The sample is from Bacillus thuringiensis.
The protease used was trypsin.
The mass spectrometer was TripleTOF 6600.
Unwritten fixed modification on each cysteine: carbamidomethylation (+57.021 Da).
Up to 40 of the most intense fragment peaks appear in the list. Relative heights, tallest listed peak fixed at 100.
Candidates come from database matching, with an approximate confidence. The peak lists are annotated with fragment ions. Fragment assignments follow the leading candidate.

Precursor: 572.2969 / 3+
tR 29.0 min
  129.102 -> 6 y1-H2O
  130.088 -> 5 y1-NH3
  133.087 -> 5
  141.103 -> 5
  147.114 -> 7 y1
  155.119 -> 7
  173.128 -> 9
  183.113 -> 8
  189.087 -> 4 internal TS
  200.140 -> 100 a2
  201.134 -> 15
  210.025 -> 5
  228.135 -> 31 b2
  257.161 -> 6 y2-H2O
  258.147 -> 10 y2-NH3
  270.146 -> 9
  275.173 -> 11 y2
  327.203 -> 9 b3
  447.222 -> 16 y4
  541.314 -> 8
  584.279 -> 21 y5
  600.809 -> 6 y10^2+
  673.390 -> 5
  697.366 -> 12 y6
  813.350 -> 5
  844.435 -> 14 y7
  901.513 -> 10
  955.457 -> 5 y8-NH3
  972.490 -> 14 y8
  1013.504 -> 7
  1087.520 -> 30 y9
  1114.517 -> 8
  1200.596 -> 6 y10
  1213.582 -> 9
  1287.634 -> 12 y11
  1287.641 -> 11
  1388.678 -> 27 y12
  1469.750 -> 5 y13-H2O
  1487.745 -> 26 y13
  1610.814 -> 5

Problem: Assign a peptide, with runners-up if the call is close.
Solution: NIVTSLDQFLHGDQK - near certain

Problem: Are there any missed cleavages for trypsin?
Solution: None were missed.

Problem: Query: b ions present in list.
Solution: b2 and b3.

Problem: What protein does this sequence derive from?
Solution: Pesticidal crystal protein Cry6Aa (cry6Aa, Q45757), residues 178 to 192 (not unique: other genes encoding it, 1).

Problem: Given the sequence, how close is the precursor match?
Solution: Theoretical m/z 572.2968; mass error +0.2 ppm.